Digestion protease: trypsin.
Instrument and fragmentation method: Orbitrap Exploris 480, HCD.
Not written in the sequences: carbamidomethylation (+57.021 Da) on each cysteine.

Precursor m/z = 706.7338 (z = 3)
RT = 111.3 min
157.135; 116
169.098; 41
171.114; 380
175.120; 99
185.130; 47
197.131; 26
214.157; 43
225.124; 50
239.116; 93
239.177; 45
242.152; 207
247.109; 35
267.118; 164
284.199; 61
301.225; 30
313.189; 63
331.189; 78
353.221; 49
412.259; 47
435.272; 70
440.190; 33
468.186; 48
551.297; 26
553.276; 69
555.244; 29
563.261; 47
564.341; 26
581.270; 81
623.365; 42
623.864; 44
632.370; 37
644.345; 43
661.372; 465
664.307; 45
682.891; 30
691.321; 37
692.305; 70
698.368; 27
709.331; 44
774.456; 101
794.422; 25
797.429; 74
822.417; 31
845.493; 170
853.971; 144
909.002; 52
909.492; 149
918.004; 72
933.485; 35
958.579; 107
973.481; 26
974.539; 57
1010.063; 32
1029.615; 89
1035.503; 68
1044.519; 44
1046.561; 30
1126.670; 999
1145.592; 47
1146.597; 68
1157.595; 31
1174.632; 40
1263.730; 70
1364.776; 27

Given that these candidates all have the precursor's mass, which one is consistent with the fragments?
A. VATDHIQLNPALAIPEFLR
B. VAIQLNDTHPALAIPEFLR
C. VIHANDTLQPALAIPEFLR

B

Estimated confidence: confident
Interpreted peaks: y10+ = 1126.670; y5+ = 661.372; b2+ = 171.114; internal IQ = 242.152; y7+ = 845.493; y16-NH3++ = 909.492; y15++ = 853.971; internal AI-CO = 157.135; y8+ = 958.579; y6+ = 774.456; y1+ = 175.120; internal TH = 239.116; y9+ = 1029.615; y5++ = 331.189; y14++ = 797.429; y16++ = 918.004; y3+ = 435.272; y11+ = 1263.730; internal AIQ = 313.189; b3+ = 284.199; y17++ = 974.539; y16-H2O++ = 909.002; internal PALA = 353.221; internal NDTH = 468.186; b4+ = 412.259; internal AI = 185.130; y11-H2O++ 13C = 623.864; internal IQ-CO = 214.157; y5-NH3+ = 644.345; y11-H2O++ = 623.365; internal PA = 169.098; y11++ = 632.370; y18++ = 1010.063; y12++ = 682.891; y12+ = 1364.776